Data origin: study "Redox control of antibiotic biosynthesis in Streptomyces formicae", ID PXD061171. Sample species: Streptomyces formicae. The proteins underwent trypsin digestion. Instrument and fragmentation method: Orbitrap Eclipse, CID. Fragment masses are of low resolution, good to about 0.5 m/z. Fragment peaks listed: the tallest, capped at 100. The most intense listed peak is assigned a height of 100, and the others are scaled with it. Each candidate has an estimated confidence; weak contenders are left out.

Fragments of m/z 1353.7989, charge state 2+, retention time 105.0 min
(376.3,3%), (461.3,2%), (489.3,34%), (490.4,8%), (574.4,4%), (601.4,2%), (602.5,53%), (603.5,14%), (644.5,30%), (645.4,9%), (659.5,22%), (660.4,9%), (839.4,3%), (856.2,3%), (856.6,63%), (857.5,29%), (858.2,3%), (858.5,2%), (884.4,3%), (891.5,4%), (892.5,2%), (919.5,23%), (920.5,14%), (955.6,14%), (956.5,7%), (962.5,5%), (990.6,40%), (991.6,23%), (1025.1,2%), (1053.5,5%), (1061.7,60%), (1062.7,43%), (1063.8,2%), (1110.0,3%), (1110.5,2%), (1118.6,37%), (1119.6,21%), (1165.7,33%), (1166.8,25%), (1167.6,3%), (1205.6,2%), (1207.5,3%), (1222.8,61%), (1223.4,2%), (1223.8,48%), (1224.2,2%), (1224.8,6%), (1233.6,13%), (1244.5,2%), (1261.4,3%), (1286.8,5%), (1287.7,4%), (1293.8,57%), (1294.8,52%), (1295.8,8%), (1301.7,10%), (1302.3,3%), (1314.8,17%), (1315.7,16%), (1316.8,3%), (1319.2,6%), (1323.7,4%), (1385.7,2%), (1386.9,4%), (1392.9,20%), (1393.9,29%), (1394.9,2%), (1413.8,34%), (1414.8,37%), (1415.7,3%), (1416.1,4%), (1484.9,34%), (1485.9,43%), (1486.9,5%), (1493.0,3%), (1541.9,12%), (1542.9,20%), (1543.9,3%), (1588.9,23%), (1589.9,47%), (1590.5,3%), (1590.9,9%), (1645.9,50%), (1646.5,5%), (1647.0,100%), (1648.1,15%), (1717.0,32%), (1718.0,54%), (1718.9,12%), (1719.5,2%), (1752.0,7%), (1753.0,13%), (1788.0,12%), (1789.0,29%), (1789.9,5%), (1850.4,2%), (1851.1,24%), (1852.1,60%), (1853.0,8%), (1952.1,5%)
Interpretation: (+304.21)-ALIGPYAAGPVVAGPIVPDLLAATR, probability 99%
Modified residues: a TMTpro tag on the N-terminus
Precursor mass error: +1.0 ppm
Intensity explained: 64%
Bonds covered: 15 of 24
Source protein: Regulator of polyketide synthase expression (KY5_2464, A0A291Q7A4)
Measured neutral mass: 2705.583 Da
Marked peaks: 376.3 -> b1 | 461.3 -> a2 | 489.3 -> b2 | 490.4 -> b2 13C | 574.4 -> a3 | 602.5 -> b3 | 603.5 -> b3 13C | 644.5 -> y6 | 645.4 -> y6 13C | 659.5 -> b4 | 660.4 -> b4 13C | 839.4 -> y8-NH3 | 856.6 -> y8 | 857.5 -> y8 13C | 891.5 -> a6 | 919.5 -> b6 | 920.5 -> b6 13C | 955.6 -> y9 | 956.5 -> y9 13C | 962.5 -> a7 | 990.6 -> b7 | 991.6 -> b7 13C | 1061.7 -> b8 | 1062.7 -> b8 13C | 1118.6 -> b9 | 1119.6 -> b9 13C | 1165.7 -> y11 | 1166.8 -> y11 13C | 1222.8 -> y12 | 1286.8 -> a11 | 1293.8 -> y13 | 1294.8 -> y13 13C | 1314.8 -> b11 | 1315.7 -> b11 13C | 1392.9 -> y14 | 1413.8 -> b12 | 1414.8 -> b12 13C | 1484.9 -> b13 | 1541.9 -> b14 | 1588.9 -> y16 | 1645.9 -> y17 | 1717.0 -> y18 | 1752.0 -> b16 | 1788.0 -> y19 | 1851.1 -> b17